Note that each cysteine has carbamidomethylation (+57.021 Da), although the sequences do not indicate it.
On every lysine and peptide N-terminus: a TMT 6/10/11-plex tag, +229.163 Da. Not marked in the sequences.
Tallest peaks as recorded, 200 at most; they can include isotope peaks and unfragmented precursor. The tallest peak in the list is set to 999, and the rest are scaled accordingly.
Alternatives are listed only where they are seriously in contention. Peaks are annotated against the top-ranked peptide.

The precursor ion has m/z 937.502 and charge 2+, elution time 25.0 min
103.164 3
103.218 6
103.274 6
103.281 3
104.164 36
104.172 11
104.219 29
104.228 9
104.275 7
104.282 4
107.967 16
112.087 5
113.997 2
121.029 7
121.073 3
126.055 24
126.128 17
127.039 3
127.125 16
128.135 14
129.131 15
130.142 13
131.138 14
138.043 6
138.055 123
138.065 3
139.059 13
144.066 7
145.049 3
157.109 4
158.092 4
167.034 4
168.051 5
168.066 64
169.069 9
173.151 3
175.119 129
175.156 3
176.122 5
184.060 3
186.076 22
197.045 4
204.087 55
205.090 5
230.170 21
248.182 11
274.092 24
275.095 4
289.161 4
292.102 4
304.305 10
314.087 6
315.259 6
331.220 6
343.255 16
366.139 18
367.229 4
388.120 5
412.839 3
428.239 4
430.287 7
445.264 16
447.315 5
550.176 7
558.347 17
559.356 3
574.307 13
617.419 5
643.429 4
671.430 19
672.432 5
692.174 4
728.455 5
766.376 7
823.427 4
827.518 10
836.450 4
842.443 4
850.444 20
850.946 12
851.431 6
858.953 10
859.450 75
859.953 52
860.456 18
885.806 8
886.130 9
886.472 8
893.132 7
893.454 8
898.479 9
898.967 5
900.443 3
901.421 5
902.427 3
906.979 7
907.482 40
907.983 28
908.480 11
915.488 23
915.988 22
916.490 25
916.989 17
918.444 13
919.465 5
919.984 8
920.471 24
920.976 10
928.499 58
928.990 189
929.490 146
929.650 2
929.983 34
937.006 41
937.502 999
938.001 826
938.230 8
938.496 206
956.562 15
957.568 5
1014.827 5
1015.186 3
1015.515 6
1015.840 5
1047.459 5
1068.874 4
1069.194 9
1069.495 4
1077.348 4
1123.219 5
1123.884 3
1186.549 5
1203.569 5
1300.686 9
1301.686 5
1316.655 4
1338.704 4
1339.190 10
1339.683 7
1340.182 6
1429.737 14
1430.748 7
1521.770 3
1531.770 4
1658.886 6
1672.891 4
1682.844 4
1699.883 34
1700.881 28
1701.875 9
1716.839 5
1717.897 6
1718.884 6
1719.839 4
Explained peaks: 112.09 -> imm R-NH3; 126.13 -> reporter; 127.13 -> reporter; 128.14 -> reporter; 129.13 -> reporter; 130.14 -> reporter; 131.14 -> reporter; 157.11 -> y(1)-H2O; 158.09 -> y(1)-NH3; 175.12 -> y(1); 176.12 -> y(1) 13C; 230.17 -> tag ion; 315.26 -> a(1); 331.22 -> y(2); 343.26 -> b(1); 428.24 -> y(3)-NH3; 430.29 -> b(2); 445.26 -> y(3); 558.35 -> b(3); 574.31 -> y(4); 671.43 -> b(4); 672.43 -> b(4) 13C; 728.46 -> b(5); 766.38 -> y(13)^2+; 827.52 -> b(6); 850.44 -> b(13)^2+; 850.95 -> b(13)^2+ 13C; 901.42 -> y(7)-NH3; 902.43 -> y(7)-NH3 13C; 918.44 -> y(7); 928.50 -> precursor-H2O^2+; 928.99 -> precursor-NH3^2+; 929.49 -> precursor-NH3^2+ 13C; 929.98 -> precursor-NH3^2+ 13C2; 937.50 -> precursor^2+; 938.00 -> precursor^2+ 13C; 938.50 -> precursor^2+ 13C2; 956.56 -> b(7); 957.57 -> b(7) 13C; 1186.55 -> y(10)-NH3; 1203.57 -> y(10); 1300.69 -> b(10); 1301.69 -> b(10) 13C; 1316.66 -> y(11); 1429.74 -> b(11); 1430.75 -> b(11) 13C; 1682.84 -> b(13)-NH3; 1699.88 -> b(13); 1700.88 -> b(13) 13C; 1701.88 -> b(13) 13C2
Assignment: LSQIGVENTEENRR 99%
Elemental formula: C74[13C]4H133N24[15N]O28
Theoretical neutral mass: 1872.9856 Da
Cleavages seen: 11 of 13
Source protein: Fructose-bisphosphate aldolase C (Aldoc, P09117)
Residues: 44-57
Neutral mass: 1872.989 Da

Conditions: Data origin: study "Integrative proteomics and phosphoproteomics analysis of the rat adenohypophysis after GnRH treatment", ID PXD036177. Taxonomy: Rattus norvegicus. The peptides come from proteins digested with trypsin. Data were collected with HCD fragmentation on Q Exactive HF.